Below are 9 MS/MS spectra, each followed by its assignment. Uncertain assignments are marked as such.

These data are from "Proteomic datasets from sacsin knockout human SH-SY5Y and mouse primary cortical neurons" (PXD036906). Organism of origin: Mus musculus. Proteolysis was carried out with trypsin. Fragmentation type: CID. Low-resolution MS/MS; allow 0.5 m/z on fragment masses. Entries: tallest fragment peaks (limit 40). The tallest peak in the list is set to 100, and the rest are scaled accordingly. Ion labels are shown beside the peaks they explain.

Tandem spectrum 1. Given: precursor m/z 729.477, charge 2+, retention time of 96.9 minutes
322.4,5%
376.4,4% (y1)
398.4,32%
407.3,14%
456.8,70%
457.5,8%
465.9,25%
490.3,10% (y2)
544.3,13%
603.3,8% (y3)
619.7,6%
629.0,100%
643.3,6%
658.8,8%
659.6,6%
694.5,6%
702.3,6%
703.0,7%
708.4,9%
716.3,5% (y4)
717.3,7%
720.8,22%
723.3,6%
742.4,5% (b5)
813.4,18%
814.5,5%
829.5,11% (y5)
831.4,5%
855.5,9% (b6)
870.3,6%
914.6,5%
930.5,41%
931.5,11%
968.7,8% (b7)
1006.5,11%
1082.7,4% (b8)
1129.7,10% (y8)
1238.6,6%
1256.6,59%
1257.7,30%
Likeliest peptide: [TMT6plex]-VSNVLLINK[TMT6plex]
Estimated confidence: 99%
Modifications: a TMT 6/10/11-plex tag on the N-terminus and a TMT 6/10/11-plex tag on K9 | Monoisotopic mass: 1456.9383 Da | Explained intensity: 12% | Neutral mass: 1456.939 Da | Residues the ladder does not order: S2-V4

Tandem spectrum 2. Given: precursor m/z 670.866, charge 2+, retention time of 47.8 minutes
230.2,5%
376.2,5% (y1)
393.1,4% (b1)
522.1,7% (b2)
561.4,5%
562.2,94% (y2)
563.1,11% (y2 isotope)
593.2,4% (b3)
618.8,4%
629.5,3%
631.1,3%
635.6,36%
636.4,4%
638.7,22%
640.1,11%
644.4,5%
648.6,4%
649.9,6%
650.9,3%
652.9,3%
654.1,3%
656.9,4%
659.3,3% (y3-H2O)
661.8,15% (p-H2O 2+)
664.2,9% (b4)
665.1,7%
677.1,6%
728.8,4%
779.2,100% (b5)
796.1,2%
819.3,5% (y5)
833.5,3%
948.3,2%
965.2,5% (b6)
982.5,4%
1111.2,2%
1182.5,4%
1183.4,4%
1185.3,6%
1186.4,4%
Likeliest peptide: [TMT6plex]-YEAAN[Deamidated]WK[TMT6plex]
Estimated confidence: 99%
Modifications: a TMT 6/10/11-plex tag on the N-terminus, deamidation on N5 and a TMT 6/10/11-plex tag on K7 | Monoisotopic mass: 1339.7178 Da | Explained intensity: 61% | Neutral mass: 1339.717 Da | Residues the ladder does not order: none

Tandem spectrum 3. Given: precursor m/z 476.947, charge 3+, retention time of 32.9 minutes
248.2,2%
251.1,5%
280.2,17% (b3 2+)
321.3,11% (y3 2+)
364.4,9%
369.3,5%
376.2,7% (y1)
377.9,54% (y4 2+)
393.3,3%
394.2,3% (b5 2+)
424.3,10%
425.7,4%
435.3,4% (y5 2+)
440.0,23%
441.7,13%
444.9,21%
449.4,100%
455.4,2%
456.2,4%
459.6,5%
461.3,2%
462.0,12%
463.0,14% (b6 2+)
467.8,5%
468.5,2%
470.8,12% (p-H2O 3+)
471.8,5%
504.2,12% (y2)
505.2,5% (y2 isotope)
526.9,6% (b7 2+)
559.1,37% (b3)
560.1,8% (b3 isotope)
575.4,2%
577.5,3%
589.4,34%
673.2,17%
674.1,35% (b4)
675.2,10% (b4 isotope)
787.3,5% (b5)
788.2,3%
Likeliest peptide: [TMT6plex]-SLEDLHQK[TMT6plex] with an M+1 precursor
Estimated confidence: 95%
Modifications: a TMT 6/10/11-plex tag on the N-terminus and a TMT 6/10/11-plex tag on K8 | Monoisotopic mass: 1426.8186 Da | Explained intensity: 45% | Neutral mass: 1427.819 Da (M+1 peak) | Residues the ladder does not order: S1-E3

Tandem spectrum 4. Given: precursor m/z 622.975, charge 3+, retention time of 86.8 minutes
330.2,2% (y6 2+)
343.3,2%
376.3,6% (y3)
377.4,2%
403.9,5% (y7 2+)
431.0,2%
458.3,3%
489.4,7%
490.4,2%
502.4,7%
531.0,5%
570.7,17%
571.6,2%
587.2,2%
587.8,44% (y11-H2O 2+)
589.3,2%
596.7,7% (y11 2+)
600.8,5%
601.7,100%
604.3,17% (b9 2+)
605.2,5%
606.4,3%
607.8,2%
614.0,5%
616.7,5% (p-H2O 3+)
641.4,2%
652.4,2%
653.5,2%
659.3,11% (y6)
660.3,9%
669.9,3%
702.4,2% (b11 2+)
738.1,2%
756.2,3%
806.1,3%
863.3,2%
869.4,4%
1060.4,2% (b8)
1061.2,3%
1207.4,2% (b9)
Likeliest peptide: [TMT6plex]-VDDDSLGEFPVSNSR with an M+1 precursor
Estimated confidence: 75%
Lower-ranked matches: none of these (confidence 25%)
Neutral mass: 1865.903 Da (M+1 peak)

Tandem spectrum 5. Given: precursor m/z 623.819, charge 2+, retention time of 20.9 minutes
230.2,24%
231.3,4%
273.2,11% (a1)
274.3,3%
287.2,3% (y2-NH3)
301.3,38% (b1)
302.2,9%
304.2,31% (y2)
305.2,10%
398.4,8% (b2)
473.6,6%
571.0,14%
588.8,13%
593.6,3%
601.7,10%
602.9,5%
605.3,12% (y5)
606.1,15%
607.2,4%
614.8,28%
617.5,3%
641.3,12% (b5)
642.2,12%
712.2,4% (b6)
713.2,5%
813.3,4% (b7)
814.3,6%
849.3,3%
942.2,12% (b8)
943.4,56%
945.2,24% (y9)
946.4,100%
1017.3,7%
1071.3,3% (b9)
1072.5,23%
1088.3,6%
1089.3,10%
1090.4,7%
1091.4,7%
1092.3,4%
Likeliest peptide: [TMT6plex]-APGGEATEER with an M+1 precursor
Estimated confidence: 99%
Modifications: a TMT 6/10/11-plex tag on the N-terminus | Monoisotopic mass: 1244.6200 Da | Explained intensity: 29% | Neutral mass: 1245.623 Da (M+1 peak) | Residues the ladder does not order: G3-E5

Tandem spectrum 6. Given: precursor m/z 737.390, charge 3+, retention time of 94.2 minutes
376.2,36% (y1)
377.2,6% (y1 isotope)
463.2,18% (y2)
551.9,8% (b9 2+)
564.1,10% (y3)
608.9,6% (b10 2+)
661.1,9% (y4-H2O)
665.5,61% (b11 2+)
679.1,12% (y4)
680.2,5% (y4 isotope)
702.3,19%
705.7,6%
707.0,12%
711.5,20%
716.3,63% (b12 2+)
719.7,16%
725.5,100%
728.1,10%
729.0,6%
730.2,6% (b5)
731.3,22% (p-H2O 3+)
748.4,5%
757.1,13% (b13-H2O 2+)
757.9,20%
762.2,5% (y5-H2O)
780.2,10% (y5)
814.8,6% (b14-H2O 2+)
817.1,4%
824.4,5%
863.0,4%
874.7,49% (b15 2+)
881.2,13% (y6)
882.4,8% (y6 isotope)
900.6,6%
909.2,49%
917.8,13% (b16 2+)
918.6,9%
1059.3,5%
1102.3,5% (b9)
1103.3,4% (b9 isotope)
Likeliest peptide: [TMT6plex]-N[Deamidated]NSAIDSGINLTTDTSK[TMT6plex]
Estimated confidence: 55%
Lower-ranked matches: [TMT6plex]-NN[Deamidated]SAIDSGINLTTDTSK[TMT6plex] (confidence 35%)
The site of the modification is ambiguous.
Neutral mass: 2209.148 Da

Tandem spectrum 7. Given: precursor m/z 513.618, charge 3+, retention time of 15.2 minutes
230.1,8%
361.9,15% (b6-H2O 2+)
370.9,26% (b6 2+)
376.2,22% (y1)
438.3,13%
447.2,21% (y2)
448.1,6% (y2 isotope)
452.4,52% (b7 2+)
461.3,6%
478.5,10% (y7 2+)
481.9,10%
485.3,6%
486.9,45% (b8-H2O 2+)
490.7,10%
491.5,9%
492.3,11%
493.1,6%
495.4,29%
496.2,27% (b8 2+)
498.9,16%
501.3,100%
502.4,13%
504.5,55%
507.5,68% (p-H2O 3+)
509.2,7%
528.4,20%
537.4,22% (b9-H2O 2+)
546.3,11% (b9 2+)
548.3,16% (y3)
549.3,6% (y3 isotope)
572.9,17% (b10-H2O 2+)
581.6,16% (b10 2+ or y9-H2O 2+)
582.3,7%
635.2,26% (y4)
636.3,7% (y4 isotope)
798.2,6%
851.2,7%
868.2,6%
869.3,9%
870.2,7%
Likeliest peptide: [TMT6plex]-AGHSSAYSTAK[TMT6plex] with an M+1 precursor
Estimated confidence: 99%
Modifications: a TMT 6/10/11-plex tag on the N-terminus and a TMT 6/10/11-plex tag on K11 | Monoisotopic mass: 1536.8302 Da | Explained intensity: 53% | Neutral mass: 1537.832 Da (M+1 peak) | Residues the ladder does not order: A1-S4, S5-A6

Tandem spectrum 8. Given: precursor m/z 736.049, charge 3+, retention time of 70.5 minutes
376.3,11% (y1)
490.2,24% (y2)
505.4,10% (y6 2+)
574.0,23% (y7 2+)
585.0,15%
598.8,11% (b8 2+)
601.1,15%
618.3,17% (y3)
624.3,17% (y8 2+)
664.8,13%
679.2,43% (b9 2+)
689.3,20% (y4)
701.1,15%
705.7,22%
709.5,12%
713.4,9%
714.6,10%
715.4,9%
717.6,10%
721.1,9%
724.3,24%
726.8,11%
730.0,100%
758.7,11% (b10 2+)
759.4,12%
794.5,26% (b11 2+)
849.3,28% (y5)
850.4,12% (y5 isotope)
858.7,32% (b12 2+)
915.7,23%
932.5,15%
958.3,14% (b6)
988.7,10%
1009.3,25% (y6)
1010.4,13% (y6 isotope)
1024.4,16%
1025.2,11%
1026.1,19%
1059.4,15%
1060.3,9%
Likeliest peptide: [TMT6plex]-LWTSLQTHC[Carbamidomethyl]C[Carbamidomethyl]AQNK[TMT6plex] with an M+1 precursor
Estimated confidence: 99%
Modifications: a TMT 6/10/11-plex tag on the N-terminus, carbamidomethylation on C9, carbamidomethylation on C10 and a TMT 6/10/11-plex tag on K14 | Monoisotopic mass: 2204.1236 Da | Explained intensity: 45% | Neutral mass: 2205.125 Da (M+1 peak) | Residues the ladder does not order: L1-Q6

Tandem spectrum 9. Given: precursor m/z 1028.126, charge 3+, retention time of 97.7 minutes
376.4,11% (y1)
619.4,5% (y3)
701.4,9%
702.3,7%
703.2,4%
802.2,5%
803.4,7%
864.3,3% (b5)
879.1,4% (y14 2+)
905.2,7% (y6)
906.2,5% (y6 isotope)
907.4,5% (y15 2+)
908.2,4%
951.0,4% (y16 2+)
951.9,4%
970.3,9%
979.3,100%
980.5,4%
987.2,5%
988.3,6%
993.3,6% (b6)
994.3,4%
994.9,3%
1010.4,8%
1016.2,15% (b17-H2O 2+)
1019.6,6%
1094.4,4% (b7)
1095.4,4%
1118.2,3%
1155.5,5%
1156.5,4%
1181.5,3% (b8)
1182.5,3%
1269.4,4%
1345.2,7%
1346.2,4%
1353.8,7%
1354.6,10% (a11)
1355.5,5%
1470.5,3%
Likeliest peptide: [TMT6plex]-YNLDEETSSGGSSDDFDQGDNGWK[TMT6plex] with an M+1 precursor
Estimated confidence: 90%
Modifications: a TMT 6/10/11-plex tag on the N-terminus and a TMT 6/10/11-plex tag on K24 | Monoisotopic mass: 3080.3525 Da | Explained intensity: 26% | Neutral mass: 3081.356 Da (M+1 peak) | Residues the ladder does not order: Y1-E5, G11-Q18, G19-N21, G22-W23